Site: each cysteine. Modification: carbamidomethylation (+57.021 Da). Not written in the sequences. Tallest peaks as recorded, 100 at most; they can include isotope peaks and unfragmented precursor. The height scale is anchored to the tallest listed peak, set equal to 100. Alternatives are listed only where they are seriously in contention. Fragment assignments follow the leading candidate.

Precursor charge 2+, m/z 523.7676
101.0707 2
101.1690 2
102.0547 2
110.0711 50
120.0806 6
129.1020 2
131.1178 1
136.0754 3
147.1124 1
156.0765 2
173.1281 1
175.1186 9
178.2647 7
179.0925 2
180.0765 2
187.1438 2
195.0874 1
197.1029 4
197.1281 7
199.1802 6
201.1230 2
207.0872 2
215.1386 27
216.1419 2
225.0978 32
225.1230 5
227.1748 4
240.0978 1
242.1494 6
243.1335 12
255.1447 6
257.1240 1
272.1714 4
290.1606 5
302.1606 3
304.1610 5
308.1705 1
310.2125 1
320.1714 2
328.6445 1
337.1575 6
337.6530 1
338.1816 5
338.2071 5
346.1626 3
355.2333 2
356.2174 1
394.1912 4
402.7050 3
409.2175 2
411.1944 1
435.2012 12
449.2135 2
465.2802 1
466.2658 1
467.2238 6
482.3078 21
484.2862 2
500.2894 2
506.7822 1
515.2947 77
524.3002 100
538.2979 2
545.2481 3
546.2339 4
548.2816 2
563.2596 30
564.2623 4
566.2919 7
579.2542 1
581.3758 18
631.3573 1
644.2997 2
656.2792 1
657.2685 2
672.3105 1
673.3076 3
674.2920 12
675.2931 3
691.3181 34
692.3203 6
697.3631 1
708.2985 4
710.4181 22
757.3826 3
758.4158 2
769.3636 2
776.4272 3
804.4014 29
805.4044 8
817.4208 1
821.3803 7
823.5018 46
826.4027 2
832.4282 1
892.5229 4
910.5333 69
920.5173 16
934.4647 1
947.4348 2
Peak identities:
- 101.0707: Q immonium
- 102.0547: a1
- 175.1186: y1
- 215.1386: a2
- 216.1419: a2 isotope
- 225.1230: b2-H2O
- 243.1335: b2
- 304.1610: y2
- 337.1575: y5-H2O²⁺
- 337.6530: y5-NH3²⁺
- 338.2071: b3-H2O
- 346.1626: y5²⁺
- 355.2333: int(LLQ)
- 356.2174: b3
- 394.1912: y6-NH3²⁺
- 402.7050: y6²⁺
- 435.2012: y3
- 466.2658: b4-H2O
- 545.2481: y4-H2O
- 546.2339: y4-NH3
- 563.2596: y4
- 564.2623: y4 isotope
- 673.3076: y5-H2O
- 674.2920: y5-NH3
- 675.2931: y5-NH3 isotope
- 691.3181: y5
- 692.3203: y5 isotope
- 804.4014: y6
- 805.4044: y6 isotope
Candidate: ELLQQMER
ID confidence: 0.99
Chemical formula: C43H75N13O15S | Precursor error: -1.9 ppm | Share of listed intensity explained: 28% | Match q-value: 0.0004 | Protein: Glutathione S-transferase LANCL1 (LANCL1, A0A096MVE3) | Location: 42-49 | Neutral mass: 1045.521 Da

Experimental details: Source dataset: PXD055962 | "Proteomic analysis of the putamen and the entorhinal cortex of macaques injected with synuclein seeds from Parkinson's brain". The sample: organism: Papio (baboon). The sample was digested using trypsin. MS2 spectra: HCD, acquired on Orbitrap Fusion Lumos.